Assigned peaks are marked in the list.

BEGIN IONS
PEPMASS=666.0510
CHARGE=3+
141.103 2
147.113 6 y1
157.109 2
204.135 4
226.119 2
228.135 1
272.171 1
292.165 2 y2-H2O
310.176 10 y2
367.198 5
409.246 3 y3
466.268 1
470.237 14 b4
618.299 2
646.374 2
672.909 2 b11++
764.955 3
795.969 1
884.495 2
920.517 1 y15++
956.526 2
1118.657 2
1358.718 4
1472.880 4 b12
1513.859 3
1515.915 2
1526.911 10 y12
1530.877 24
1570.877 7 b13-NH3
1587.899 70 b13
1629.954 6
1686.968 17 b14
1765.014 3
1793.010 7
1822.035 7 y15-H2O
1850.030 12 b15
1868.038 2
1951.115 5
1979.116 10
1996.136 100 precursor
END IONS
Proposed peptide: RPTDK[Carbamidomethyl]PLRLPLQDVYK
How sure: 35%
Precursor neutral mass: 1995.131 Da

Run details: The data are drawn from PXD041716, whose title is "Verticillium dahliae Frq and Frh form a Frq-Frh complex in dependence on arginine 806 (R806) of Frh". Organism: Verticillium dahliae JR2. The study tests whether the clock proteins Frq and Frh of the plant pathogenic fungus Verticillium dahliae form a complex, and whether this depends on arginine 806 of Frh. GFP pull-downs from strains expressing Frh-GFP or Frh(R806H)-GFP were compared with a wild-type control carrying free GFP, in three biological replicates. Conditions of this sample: strain: JR2; material: mycelium; medium: simulated xylem medium; time: 2 days; extract: GFP pull-down eluate. Enzymatic digestion was performed using trypsin. MS instrument: Q Exactive HF. Peaks come from MaxQuant's processed lists, in which most multiply charged fragments are given as 1+.